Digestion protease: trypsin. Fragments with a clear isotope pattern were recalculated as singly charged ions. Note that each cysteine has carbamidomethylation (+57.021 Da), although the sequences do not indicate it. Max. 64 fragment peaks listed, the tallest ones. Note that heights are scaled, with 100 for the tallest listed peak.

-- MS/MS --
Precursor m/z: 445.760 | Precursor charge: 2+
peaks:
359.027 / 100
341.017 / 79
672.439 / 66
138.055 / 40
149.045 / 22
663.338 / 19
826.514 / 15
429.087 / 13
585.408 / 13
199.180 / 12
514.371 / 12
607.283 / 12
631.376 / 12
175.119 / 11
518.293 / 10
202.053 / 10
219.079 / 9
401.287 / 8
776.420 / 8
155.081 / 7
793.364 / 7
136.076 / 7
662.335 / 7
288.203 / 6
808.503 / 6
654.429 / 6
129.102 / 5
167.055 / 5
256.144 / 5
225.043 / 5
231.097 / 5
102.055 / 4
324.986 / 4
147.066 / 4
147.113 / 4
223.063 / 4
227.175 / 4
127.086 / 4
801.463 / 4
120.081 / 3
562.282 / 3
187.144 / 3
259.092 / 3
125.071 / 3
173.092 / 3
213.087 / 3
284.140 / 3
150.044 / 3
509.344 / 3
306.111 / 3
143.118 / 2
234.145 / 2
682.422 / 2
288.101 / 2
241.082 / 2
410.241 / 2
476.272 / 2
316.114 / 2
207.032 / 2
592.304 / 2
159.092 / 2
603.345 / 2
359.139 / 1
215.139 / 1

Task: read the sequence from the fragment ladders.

With m/z 445.760 and charge 2+, the precursor has a neutral mass of 889.505 Da.

y ions in order from the C-terminus, measured from water plus a proton (19.018):
y1 175.119: +156.101 = R
y2 288.203: +113.084 = L/I
y3 401.287: +113.084 = L/I
y4 514.371: +113.084 = L/I
y5 585.408: +71.037 = A
y6 672.439: +87.031 = S
From the last y ion to the intact peptide (MH+): 218.07 = maybe A + M(+15.99), or M + S; order not shown

Beginning at a proton (1.007), read the b ions from the N-terminus:
b2 219.079: +218.072 = maybe A + M(+15.99), or M + S; order not shown
b3 306.111: +87.032 = S

Result: <gap 218.072>SALLLR, incomplete where a mass is shown. Mass does not tell L from I, so L stands for either.

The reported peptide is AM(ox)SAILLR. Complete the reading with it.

AM(ox) weighs 218.073, for the gap of 218.072.
Calculated mass 889.506 Da; observed 889.505 Da.

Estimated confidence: secure, 99%
Peaks accounted for:
m/z 155.08: b2-CH4SO
m/z 175.12: y1
m/z 219.08: b2
m/z 288.10: b3-H2O
m/z 288.20: y2
m/z 306.11: b3
m/z 359.14: b4-H2O
m/z 401.29: y3
m/z 410.24: y7++
m/z 514.37: y4
m/z 585.41: y5
m/z 654.43: y6-H2O
m/z 672.44: y6
m/z 801.46: y7-H2O